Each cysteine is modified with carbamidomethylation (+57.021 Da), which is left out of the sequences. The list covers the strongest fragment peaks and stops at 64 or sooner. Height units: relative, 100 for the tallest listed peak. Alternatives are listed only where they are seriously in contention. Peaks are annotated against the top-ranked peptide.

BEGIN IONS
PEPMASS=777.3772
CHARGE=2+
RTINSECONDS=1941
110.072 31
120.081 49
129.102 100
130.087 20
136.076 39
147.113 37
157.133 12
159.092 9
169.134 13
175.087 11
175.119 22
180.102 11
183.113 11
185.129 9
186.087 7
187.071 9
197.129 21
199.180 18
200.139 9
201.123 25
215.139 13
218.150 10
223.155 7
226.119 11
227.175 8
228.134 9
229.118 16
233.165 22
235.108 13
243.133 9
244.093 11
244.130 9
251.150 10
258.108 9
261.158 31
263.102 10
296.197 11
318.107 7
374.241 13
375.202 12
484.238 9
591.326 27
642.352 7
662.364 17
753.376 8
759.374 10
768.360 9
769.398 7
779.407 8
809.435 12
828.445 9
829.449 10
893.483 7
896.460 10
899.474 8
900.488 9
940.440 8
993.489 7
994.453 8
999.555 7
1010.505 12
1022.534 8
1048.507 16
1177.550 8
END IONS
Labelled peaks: 147.113 -> y1+ +K | 374.241 -> y3+ +LN | 1048.507 -> y10+ | 261.158 -> b2+ +IF | 375.202 -> b3+ +N | 129.102 -> y1-H2O+ | 130.087 -> y1-NH3+ | 244.130 -> y2-NH3+ | 233.165 -> a2+ | 120.081 -> F immonium
Ranked matches:
#1 IFNMGGNSEMVLNK | 90%
Modifications: none; Theoretical neutral mass: 1552.7378 Da; Precursor error: +1.3 ppm; Share of listed intensity explained: 33%; Bonds covered: 5 of 13; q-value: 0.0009

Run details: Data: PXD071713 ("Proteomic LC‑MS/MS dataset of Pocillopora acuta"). Sample origin: Pocillopora acuta. Sample conditions: material: whole larvae (pool of 10); time: stage 4 settler. Enzyme: trypsin. Instrument and fragmentation method: Q Exactive HF, HCD.